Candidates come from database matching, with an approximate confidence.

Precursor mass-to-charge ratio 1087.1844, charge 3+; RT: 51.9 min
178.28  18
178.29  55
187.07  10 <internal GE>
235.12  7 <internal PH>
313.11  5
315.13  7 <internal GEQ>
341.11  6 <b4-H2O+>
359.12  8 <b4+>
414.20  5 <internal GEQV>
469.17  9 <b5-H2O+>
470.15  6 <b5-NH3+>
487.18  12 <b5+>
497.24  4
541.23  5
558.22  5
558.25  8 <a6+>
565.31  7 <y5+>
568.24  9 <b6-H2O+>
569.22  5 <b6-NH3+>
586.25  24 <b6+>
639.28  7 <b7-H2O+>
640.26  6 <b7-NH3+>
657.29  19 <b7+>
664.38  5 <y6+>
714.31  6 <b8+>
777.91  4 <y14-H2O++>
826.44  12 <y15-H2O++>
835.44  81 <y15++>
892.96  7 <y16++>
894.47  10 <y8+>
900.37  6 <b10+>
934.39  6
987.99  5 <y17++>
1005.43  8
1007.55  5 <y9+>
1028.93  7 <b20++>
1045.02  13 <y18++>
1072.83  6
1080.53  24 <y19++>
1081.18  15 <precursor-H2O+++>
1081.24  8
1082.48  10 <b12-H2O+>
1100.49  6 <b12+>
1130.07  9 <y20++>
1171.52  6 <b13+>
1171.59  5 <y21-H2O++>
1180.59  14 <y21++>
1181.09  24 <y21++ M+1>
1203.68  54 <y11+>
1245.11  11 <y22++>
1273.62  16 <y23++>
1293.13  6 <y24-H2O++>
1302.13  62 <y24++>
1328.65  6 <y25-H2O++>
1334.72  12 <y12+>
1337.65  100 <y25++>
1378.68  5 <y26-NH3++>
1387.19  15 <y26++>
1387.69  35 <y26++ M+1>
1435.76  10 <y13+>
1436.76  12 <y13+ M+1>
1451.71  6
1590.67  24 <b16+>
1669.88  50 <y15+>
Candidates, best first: {"GDGEQVAGGETVANW[+3.9949]DPHTMPVITEVSGFVR": 0.90}
Theoretical neutral mass: 3258.5252 Da; Precursor mass error: +1.9 ppm; Explained intensity: 87%; Bonds covered: 20 of 30; Taxon: Escherichia coli; Neutral mass: 3258.531 Da; Order not shown by the fragments: G1-E4, P17-H18, P21-V22, T24-E25, S27-R31

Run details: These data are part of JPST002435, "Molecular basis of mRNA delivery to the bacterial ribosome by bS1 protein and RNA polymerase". The sample material stems from Escherichia coli. Recorded for this sample: fraction: peptide SEC fraction 6. Digestion protease: trypsin. Spectra were recorded on Orbitrap Fusion Lumos using HCD fragmentation.